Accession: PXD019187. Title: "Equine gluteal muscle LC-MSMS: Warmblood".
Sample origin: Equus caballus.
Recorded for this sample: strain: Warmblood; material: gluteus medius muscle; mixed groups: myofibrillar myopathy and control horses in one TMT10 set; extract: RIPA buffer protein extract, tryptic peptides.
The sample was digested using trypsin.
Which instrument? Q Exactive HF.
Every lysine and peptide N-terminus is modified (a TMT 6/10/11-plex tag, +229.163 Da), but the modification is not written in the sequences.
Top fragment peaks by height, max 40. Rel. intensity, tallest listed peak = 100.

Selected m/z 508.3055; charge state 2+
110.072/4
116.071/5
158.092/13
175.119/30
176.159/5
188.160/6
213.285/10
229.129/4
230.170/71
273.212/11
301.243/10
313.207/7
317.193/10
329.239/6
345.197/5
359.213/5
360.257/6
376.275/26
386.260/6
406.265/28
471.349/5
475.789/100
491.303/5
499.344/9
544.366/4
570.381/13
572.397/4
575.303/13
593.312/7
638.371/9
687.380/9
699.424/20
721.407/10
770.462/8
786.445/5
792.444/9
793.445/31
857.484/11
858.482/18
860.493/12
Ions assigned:
  158.092 y1-NH3
  175.119 y1
  229.129 y2-NH3
  230.170 intact tag
  301.243 a1
  317.193 y3
  329.239 b1
  386.260 b2
  471.349 a3
  499.344 b3
  570.381 b4
  687.380 y7
  699.424 b5
  770.462 b6
What it could be:
- VGLAEAAR: very high
PTMs: only the fixed ones
Molecular formula: C41[13C]4H79N12[15N]O13
Calculated monoisotopic mass: 1014.6025 Da
Backbone bonds with an ion: 7 of 7
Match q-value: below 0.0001
Taxon: Equus caballus
Observed mass: 1014.596 Da